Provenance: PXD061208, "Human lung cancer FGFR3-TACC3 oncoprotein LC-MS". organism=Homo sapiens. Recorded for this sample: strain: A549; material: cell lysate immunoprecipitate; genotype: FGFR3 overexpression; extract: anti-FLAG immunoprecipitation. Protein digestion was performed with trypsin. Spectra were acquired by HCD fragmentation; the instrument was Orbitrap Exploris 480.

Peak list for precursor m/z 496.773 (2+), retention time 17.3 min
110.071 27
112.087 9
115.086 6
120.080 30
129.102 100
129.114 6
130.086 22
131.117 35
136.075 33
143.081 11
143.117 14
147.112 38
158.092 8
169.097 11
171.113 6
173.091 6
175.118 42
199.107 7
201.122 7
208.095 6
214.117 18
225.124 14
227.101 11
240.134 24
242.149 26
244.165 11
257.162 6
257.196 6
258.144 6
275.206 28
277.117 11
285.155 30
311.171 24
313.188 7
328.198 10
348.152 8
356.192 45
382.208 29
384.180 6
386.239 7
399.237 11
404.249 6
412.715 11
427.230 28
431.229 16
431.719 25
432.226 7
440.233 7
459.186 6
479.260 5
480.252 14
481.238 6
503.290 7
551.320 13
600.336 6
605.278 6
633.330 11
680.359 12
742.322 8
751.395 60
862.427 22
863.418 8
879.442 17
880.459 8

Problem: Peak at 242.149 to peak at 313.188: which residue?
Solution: The distance between the peaks is 71.039, which fits the residue mass of alanine (A), 71.037.

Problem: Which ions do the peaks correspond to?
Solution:
y(1)	147.112
y(2)	275.206
y(3)	404.249
y(4)	551.320
y(5)	680.359
y(6)	751.395
y(7)	879.442
y(7)^2	440.233
b(2)	242.149
b(3)	313.188
y(1)-H2O	129.102
y(1)-NH3	130.086
y(2)-H2O	257.196
y(3)-H2O	386.239
y(7)-NH3	862.427
y(7)-H2O^2	431.229
y(7)-NH3^2	431.719
b(2)-NH3	225.124
int. AEF	348.152
immonium F	120.080

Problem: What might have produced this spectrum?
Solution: IQAEFEKK, 99%